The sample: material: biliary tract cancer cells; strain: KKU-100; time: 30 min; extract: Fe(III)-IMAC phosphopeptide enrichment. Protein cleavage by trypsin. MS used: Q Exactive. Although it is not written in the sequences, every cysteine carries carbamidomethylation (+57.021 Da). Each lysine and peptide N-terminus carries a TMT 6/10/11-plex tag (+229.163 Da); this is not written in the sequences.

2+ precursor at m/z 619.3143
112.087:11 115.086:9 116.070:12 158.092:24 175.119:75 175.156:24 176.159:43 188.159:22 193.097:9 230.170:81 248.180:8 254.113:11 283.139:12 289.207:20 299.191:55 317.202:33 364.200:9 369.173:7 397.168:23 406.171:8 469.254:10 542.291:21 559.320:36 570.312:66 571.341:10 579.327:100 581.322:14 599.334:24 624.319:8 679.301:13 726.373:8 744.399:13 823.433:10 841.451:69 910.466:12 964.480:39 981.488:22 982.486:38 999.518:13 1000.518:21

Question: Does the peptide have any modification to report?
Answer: Yes, the peptide is modified: phosphorylation on S1.

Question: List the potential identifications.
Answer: S[Phospho]PGQPSSLR [0.90]

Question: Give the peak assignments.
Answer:
imm R-NH3	112.087
y1-NH3	158.092
y1	175.119
tag ion	230.170
internal PGQ	283.139
a1	369.173
b1	397.168
y5-NH3	542.291
y5	559.320
b4-H3PO4	581.322
b4	679.301
y7	744.399
y8	841.451

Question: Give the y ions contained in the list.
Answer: y1, y5, y7 and y8.

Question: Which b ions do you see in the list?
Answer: b1 and b4.